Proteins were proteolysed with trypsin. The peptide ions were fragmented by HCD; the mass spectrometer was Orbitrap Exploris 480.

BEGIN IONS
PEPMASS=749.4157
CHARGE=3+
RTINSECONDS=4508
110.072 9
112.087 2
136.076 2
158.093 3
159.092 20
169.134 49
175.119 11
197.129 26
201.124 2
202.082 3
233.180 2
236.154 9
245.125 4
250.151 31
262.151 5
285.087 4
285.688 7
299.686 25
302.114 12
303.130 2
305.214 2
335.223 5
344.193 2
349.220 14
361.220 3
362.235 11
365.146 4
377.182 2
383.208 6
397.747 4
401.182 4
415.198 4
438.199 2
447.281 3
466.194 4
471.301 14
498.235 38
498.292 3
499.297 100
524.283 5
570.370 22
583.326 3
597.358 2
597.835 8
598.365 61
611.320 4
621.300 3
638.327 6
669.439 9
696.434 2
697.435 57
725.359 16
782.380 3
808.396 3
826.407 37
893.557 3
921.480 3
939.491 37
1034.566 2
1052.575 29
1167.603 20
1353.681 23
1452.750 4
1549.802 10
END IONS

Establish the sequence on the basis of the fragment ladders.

Neutral mass 2245.225 Da (precursor m/z 749.4157, 3+).

y series, read from the C-terminus, beginning at water plus a proton (19.018):
y1 175.119: +156.101 = R
y2 262.151: +87.032 = S
y3 361.220: +99.069 = V
y4 524.283: +163.063 = Y
y5 638.327: +114.044 = N
y6 725.359: +87.032 = S
y7 826.407: +101.048 = T
y8 939.491: +113.084 = L/I
y9 1052.575: +113.084 = L/I
y10 1167.603: +115.028 = D
y11 1353.681: +186.078 = W
y12 1452.750: +99.069 = V
y13 1549.802: +97.052 = P
Last y ion to MH+: 696.43 = an unread stretch

b ions in order from the N-terminus, measured from a proton (1.007):
b1 362.235: +361.228 = G with the terminal +304.21
b2 499.297: +137.062 = H
b3 598.365: +99.068 = V
b4 697.435: +99.070 = V
b6 893.557: +196.122 = possibly P + V (order not shown)

Calculated mass 2245.218 Da; matched peptide (+304.21)-GHVVPVWDILTSNYVSR. Telling L from I takes more than these masses.

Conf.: very high, 99%
Ion assignments: 110.072 (immonium H) | 112.087 (immonium R-17) | 136.076 (immonium Y) | 158.093 (y1-17) | 159.092 (immonium W) | 169.134 (int VP-28) | 175.119 (y1) | 197.129 (int VP) | 202.082 (int SN) | 245.125 (y2-17) | 250.151 (b2^2) | 262.151 (y2) | 299.686 (b3^2) | 302.114 (int WD) | 303.130 (int TSN) | 305.214 (tag ion) | 344.193 (y3-17) | 349.220 (b4^2) | 361.220 (y3) | 362.235 (b1) | 365.146 (int SNY) | 377.182 (int NYV) | 383.208 (int PVW) | 397.747 (b5^2) | 401.182 (int VWD) | 415.198 (int WDI) | 447.281 (b6^2) | 466.194 (int TSNY) | 471.301 (a2) | 498.235 (int PVWD) | 499.297 (b2) | 524.283 (y4) | 570.370 (a3) | 597.835 (b8^2) | 598.365 (b3) | 611.320 (int PVWDI) | 621.300 (y5-17) | 638.327 (y5) | 669.439 (a4) | 697.435 (b4) | 725.359 (y6) | 808.396 (y7-18) | 826.407 (y7) | 893.557 (b6) | 921.480 (y8-18) | 939.491 (y8) | 1034.566 (y9-18) | 1052.575 (y9) | 1167.603 (y10) | 1353.681 (y11) | 1452.750 (y12) | 1549.802 (y13)